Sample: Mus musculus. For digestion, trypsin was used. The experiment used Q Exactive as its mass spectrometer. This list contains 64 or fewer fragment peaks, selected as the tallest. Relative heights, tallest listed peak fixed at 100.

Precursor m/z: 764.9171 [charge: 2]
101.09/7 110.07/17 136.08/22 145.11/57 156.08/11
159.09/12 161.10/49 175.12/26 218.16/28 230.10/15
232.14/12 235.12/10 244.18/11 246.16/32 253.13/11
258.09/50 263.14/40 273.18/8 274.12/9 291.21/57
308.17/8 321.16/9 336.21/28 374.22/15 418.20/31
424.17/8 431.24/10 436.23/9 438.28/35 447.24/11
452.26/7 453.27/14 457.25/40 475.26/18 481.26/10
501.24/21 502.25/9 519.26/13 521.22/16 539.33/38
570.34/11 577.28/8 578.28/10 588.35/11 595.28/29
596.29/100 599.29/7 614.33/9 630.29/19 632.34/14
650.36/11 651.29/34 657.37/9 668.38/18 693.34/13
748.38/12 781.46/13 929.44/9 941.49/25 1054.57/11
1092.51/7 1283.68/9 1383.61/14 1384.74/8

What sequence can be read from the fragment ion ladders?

Precursor: m/z 764.9171; charge: 2+; neutral mass: 1527.820 Da.

y series | from C-terminus | start H2O + H+ (19.018):
y1 291.21: +272.19 = K(+144.10)
y2 438.28: +147.07 = F
y3 539.33: +101.05 = T
y4 668.38: +129.05 = E
y5 781.46: +113.08 = L/I
y6 941.49: +160.03 = C(+57.02)
y7 1054.57: +113.08 = L/I
y? 1283.68: +229.11 = tentatively Q + T, order unknown
Beyond the last y ion, up to the whole peptide (MH+): 245.15 = T with the terminal +144.10

b ions, from the N-terminus, starting at a proton (1.007):
b1 246.16: +245.15 = T with the terminal +144.10
b? 374.22: +128.06 = tentatively Q, or A + G, order unknown
b? 475.26: +101.04 = T
b? 588.35: +113.09 = L/I
b? 748.38: +160.03 = C(+57.02)

These singly charged ions give only part of the sequence: [iTRAQ4plex]-T<128.06>TLC[Carbamidomethyl]LETFK[iTRAQ4plex]. L stands for leucine or isoleucine, which have the same mass.

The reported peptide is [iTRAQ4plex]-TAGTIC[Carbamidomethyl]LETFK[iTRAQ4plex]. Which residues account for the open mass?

Gap 128.06 -> AG (128.059)
Calculated mass 1527.821 Da; observed 1527.820 Da.

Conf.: 99%
Peak assignments: 291.21 (y1) | 438.28 (y2) | 539.33 (y3) | 668.38 (y4) | 781.46 (y5) | 941.49 (y6) | 1054.57 (y7) | 1283.68 (y10) | 246.16 (b1) | 374.22 (b3) | 475.26 (b4) | 588.35 (b5) | 748.38 (b6) | 650.36 (y4-H2O) | 457.25 (b4-H2O) | 570.34 (b5-H2O) | 218.16 (a1) | 145.11 (tag ion)